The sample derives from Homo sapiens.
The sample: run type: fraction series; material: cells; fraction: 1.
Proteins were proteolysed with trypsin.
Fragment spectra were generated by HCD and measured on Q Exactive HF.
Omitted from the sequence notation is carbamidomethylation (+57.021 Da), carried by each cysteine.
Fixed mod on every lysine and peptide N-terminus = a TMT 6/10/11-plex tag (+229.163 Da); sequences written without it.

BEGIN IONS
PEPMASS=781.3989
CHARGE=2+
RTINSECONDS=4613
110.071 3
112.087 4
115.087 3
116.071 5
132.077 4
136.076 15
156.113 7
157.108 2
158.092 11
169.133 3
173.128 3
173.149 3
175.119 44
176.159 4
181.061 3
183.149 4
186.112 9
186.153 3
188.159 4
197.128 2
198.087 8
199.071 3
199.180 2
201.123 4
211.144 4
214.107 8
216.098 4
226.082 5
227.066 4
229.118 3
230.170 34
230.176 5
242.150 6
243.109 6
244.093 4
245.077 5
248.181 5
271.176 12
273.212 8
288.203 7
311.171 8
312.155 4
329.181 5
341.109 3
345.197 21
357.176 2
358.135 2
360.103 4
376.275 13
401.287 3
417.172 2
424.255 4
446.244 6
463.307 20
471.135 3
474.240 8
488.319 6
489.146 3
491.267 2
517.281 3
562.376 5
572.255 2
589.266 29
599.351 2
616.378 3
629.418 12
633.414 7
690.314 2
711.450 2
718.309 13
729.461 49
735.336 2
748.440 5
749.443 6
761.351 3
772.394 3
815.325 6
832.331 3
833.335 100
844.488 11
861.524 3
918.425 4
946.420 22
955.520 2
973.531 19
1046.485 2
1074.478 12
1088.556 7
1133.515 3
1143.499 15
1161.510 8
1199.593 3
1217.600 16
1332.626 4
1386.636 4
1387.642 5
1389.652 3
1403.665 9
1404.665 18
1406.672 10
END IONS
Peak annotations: imm R-NH3 (112.087), y1-H2O (157.108), y1-NH3 (158.092), int SI-CO (173.128), y1 (175.119), int QS-H2O (198.087), int SI (201.123), int QS (216.098), int ED-H2O (227.066), int DI (229.118), whole tag (230.170), int IQ (242.150), int ED (245.077), y2-NH3 (271.176), y2 (288.203), int IQS-H2O (311.171), int IQS (329.181), b1 (345.197), int DIQ (357.176), int DED (360.103), y3 (401.287), a2 (446.244), b2 (474.240), y4 (488.319), int EDED (489.146), b3 (589.266), y5-NH3 (599.351), y5 (616.378), a4 (690.314), y6-H2O (711.450), b4 (718.309), y6 (729.461), precursor-H2O^2 (772.394), b5-H2O (815.325), b5 (833.335), y7 (844.488), a6 (918.425), b6 (946.420), y8-H2O (955.520), y8 (973.531), a7 (1046.485), b7 (1074.478), y9 (1088.556), a8 (1133.515), b8-H2O (1143.499), b8 (1161.510), y10-H2O (1199.593), y10 (1217.600)
ID: DEDEDIQSILR
Probability: 99%
Molecular formula: C62[13C]4H109N16[15N]O26
Monoisotopic mass: 1560.7834 Da
Mass error: -0.1 ppm
Explained intensity: 67%
Bond coverage: 10 of 10
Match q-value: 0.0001
Source protein: Ladinin-1 (LAD1, O00515)
Protein positions: 80-90
Species: Homo sapiens
Precursor neutral mass: 1560.783 Da
Residues the ladder does not order: none